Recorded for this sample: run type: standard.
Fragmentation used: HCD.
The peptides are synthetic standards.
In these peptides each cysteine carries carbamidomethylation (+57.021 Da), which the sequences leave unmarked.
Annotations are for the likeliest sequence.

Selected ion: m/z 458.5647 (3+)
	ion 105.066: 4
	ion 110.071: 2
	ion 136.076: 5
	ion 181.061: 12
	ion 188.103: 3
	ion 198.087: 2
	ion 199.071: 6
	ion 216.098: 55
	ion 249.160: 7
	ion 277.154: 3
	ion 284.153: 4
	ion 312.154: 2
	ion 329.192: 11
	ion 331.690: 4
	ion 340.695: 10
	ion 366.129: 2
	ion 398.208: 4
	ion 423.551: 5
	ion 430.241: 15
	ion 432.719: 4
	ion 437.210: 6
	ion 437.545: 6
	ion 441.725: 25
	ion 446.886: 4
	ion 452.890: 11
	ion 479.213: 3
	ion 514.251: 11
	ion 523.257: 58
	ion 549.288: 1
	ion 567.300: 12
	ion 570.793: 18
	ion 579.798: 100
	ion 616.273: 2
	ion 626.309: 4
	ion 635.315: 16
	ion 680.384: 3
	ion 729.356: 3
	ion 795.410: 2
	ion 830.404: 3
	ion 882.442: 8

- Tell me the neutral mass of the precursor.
  Taking the proton mass 1.00728 off the m/z and then multiplying by 3 gives 1372.672 Da.

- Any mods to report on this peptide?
  No.

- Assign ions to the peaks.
  329.192 is y3 +PGR; 430.241 is y4 +T; 567.300 is y5 +H; 284.153 is y5^2; 680.384 is y6 +L; 340.695 is y6^2; 795.410 is y7 +D; 398.208 is y7^2; 882.442 is y8 +S; 441.725 is y8^2; 579.798 is y10^2 +LY; 216.098 is b2 +SQ; 549.288 is y5-H2O; 331.690 is y6-H2O^2; 432.719 is y8-H2O^2; 570.793 is y10-H2O^2; 635.315 is y11-NH3^2; 198.087 is b2-H2O; 199.071 is b2-NH3; 312.154 is b3-NH3; 188.103 is a2; 452.890 is precursor-NH3^3; 249.160 is internal-LY-CO; 277.154 is internal-LY; 366.129 is internal-YSD; 479.213 is internal-LYSD; 110.071 is immonium H; 136.076 is immonium Y

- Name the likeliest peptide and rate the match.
  SQLYSDLHTPGR - 0.99

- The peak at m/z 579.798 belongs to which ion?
  Ion: y10^2. m/z: 579.798. Corresponds to the last 10 residues (LYSDLHTPGR), charge 2+.

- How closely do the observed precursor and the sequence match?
  The m/z should be 458.5651 in theory, so the error is -0.9 ppm.

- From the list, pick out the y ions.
  y3, y4, y5, y6, y7, y8 and y10.